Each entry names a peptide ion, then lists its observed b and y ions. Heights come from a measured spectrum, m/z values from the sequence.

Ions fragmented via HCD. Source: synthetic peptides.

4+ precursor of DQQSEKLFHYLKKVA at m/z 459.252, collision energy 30
* 189.123:32 <y2>
* 244.093:50 <b2>
* 317.218:26 <y3>
* 335.868:6 <y8^3+>
* 361.234:38 <y6^2+>
* 372.151:6 <b3>
* 373.562:15 <y9^3+>
* 416.261:15 <y10^3+>
* 429.763:68 <y7^2+>
* 445.313:32 <y4>
* 459.275:65 <y11^3+>
* 488.285:100 <y12^3+>
* 503.298:82 <y8^2+>
* 530.972:59 <y13^3+>
* 558.397:29 <y5>
* 559.840:68 <y9^2+>
* 573.658:9 <y14^3+>
* 623.887:21 <y10^2+>
* 688.408:15 <y11^2+>
* 721.461:32 <y6>
* 731.924:21 <y12^2+>
* 858.520:6 <y7>

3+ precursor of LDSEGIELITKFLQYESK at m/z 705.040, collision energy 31
* 147.113:12 <y1>
* 229.118:74 <b2>
* 316.150:14 <b3>
* 502.214:8 <b5>
* 572.306:13 <y9^2+>
* 628.848:8 <y10^2+>
* 685.390:8 <y11^2+>
* 744.341:11 <b7>
* 749.911:45 <y12^2+>
* 806.453:15 <y13^2+>
* 834.964:90 <y14^2+>
* 857.425:10 <b8>
* 899.485:28 <y15^2+>
* 940.488:9 <b16^2+>
* 943.001:82 <y16^2+>
* 1000.515:72 <y17^2+>
* 1042.557:38 <y8>
* 1143.604:100 <y9>
* 1256.688:34 <y10>
* 1369.773:12 <y11>
* 1498.815:14 <y12>

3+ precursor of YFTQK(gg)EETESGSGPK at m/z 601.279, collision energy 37
* 147.113:10 <y1>
* 244.166:43 <y2>
* 301.187:49 <y3>
* 311.139:35 <b2>
* 388.219:27 <y4>
* 412.187:7 <b3>
* 445.241:42 <y5>
* 456.217:2 <b6^2+>
* 532.273:100 <y6>
* 540.245:3 <b4>
* 631.797:8 <y11^2+>
* 661.315:60 <y7>
* 746.350:3 <y13^2+>
* 762.363:77 <y8>
* 782.383:3 <b5>
* 891.405:56 <y9>
* 911.426:2 <b6>
* 1020.448:53 <y10>
* 1262.586:18 <y11>

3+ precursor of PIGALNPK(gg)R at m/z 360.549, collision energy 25
* 175.119:13 <y1>
* 211.144:13 <b2>
* 257.658:47 <y3^2+>
* 268.166:12 <b3>
* 314.680:2 <y4^2+>
* 339.203:66 <b4>
* 406.741:2 <y6^2+>
* 417.257:8 <y2>
* 452.287:31 <b5>
* 514.310:100 <y3>
* 566.330:5 <b6>
* 628.353:12 <y4>
* 741.437:2 <y5>
* 812.474:4 <y6>
* 869.495:2 <y7>

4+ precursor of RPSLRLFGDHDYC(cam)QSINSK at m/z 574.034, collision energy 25
* 432.227:100 <b11^3+>
* 486.581:50 <b12^3+>
* 521.793:25 <b9^2+>
* 539.925:25 <b13^3+>
* 548.304:50 <y5>
* 590.323:25 <b10^2+>
* 647.836:50 <b11^2+>
* 676.362:25 <y6>
* 836.393:50 <y7>

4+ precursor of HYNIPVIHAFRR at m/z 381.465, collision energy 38
* 175.119:100 <y1>
* 275.166:5 <y4^2+>
* 301.130:77 <b2>
* 331.220:2 <y2>
* 332.535:1 <y8^3+>
* 343.696:63 <y5^2+>
* 370.229:2 <y9^3+>
* 400.238:57 <y6^2+>
* 415.172:77 <b3>
* 449.772:38 <y7^2+>
* 478.288:7 <y3>
* 498.299:42 <y8^2+>
* 528.257:33 <b4>
* 549.326:22 <y4>
* 686.385:13 <y5>
* 799.469:5 <y6>